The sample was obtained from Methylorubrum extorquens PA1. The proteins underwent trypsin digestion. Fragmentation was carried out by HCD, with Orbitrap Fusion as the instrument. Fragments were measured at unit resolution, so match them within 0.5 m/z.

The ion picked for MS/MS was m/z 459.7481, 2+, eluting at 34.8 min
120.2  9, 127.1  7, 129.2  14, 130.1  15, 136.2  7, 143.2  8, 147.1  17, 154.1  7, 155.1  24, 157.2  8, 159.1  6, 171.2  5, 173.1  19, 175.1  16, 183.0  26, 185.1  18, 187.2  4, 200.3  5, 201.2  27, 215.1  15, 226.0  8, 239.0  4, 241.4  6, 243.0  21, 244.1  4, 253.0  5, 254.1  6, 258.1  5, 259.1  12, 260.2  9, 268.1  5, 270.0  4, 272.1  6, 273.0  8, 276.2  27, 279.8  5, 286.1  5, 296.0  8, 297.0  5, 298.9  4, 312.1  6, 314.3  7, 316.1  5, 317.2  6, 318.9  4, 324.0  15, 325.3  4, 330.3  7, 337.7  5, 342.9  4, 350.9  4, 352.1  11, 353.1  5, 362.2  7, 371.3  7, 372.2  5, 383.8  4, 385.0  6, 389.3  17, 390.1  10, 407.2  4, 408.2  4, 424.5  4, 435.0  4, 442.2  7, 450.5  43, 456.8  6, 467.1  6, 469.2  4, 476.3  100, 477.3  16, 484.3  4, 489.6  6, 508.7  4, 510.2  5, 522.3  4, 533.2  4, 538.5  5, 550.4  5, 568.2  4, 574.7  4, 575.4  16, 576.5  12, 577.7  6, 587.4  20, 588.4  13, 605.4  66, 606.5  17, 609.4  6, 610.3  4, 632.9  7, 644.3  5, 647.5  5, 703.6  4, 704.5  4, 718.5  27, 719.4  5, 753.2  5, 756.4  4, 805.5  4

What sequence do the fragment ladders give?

Since the precursor at m/z 459.7481 has charge 2+, its neutral mass is 917.482 Da.

Here is the y series, read from the C-terminus and starting from water plus a proton (19.018):
y1 175.1: +156.1 = R
y2 276.2: +101.1 = T
y3 389.3: +113.1 = L/I
y4 476.3: +87.0 = S
y5 605.4: +129.1 = E
y6 718.5: +113.1 = L/I
From the last y ion to the intact peptide (MH+): 200.0 = a gap consistent with A + E, or L/I + S, or T + V

b series | from N-terminus | start H+ (1.007):
b2 201.2: +200.2 = a gap consistent with A + E, or L/I + S, or T + V
b3 314.3: +113.1 = L/I

Reading, N- to C-terminus: <200.2>LESLTR (unresolved stretches are given as masses). Any L could be I.

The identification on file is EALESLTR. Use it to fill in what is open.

200.2 = EA (calculated 200.080)
Its calculated mass is 917.482 Da, and the precursor gives 917.482.

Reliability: 99%
Fragment annotation: 157.2 = y1-H2O; 173.1 = a2; 175.1 = y1; 183.0 = b2-H2O; 201.2 = b2; 276.2 = y2; 314.3 = b3; 371.3 = y3-H2O; 389.3 = y3; 450.5 = parent-H2O++; 476.3 = y4; 477.3 = y4 13C; 605.4 = y5; 606.5 = y5 13C; 718.5 = y6; 719.4 = y6 13C